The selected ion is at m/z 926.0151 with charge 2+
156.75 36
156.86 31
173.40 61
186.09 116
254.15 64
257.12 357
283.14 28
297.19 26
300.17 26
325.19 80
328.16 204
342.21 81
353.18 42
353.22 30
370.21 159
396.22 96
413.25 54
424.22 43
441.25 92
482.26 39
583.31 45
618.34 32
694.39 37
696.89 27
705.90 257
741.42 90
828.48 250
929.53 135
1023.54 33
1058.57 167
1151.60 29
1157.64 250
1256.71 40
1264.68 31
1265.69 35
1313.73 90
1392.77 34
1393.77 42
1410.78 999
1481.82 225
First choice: ANAIAPGVVETPLTEQIK
Chance of being right: 0.99
Modified residues: none
Molecular formula: C82H139N21O27
Monoisotopic mass: 1850.0149 Da
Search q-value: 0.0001
Protein's organism: Ferrimicrobium acidiphilum
Order taken from the database: A1-N2, P12-L13, T14-K18
Fragment assignments: 186.09 (b2+); 254.15 (internal-PGV); 257.12 (b3+); 325.19 (internal-APGV); 342.21 (a4+); 353.18 (b4-NH3+); 353.22 (internal-AIAP); 370.21 (b4+); 413.25 (a5+); 424.22 (b5-NH3+); 441.25 (b5+); 482.26 (internal-PGVVE); 583.31 (internal-PGVVET); 618.34 (y5+); 694.39 (b8+); 696.89 (y13-H2O++); 705.90 (y13++); 741.42 (y14++); 828.48 (y7+); 929.53 (y8+); 1023.54 (b11+); 1058.57 (y9+); 1157.64 (y10+); 1256.71 (y11+); 1313.73 (y12+); 1392.77 (y13-H2O+); 1393.77 (y13-H2O+ iso1); 1410.78 (y13+); 1481.82 (y14+)

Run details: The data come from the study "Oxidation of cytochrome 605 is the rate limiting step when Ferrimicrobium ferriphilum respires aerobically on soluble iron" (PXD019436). Sample source (organism): Ferrimicrobium acidiphilum DSM 19497. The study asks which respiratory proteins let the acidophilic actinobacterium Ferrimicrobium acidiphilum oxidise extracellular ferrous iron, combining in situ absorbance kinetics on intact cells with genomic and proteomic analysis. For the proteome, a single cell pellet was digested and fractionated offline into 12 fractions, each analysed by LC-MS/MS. Recorded for this sample: run type: fraction series; strain: DSM 19497; material: cells; fraction: basic reverse phase fraction 09. Digestion enzyme: trypsin. The fragmentation method was HCD, and the measurements were made on Orbitrap Fusion.